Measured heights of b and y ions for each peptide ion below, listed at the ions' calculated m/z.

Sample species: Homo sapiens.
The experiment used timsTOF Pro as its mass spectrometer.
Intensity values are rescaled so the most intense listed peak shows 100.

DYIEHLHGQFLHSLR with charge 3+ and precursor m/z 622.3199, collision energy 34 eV
279.098	60	b2+
375.235	28	y3+
386.187	29	b6++
392.182	26	b3+
454.717	32	b7++
479.267	58	y8++
512.294	77	y4+
521.224	30	b4+
547.257	50	b9++
547.796	68	y9++
604.338	52	y10++
620.791	23	b10++
625.378	79	y5+
658.283	27	b5+
672.868	34	y11++
737.389	75	y12++
771.367	33	b6+
772.446	100	y6+
789.378	19	b13++
793.931	46	y13++
900.505	66	y7+
908.426	25	b7+
957.526	80	y8+
965.448	22	b8+
1093.506	8	b9+
1094.585	71	y9+
1207.669	23	y10+
1240.575	31	b10+

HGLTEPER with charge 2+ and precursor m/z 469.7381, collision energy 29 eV
401.214	59	y3+
409.219	97	b4+
530.257	75	y4+
538.262	47	b5+
631.305	45	y5+
744.389	100	y6+
801.410	79	y7+

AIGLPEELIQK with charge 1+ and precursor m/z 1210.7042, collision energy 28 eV
501.340	46	y4+
630.382	52	y5+
710.372	76	b7+
823.456	100	b8+
856.477	53	y7+
936.540	89	b9+

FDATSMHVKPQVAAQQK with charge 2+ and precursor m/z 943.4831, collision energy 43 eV
403.230	100	y3+
474.267	75	y4+
545.304	50	y5+
790.319	61	b7+
869.484	61	y8+
889.387	43	b8+
997.579	49	y9+
1017.482	54	b9+
1096.647	65	y10+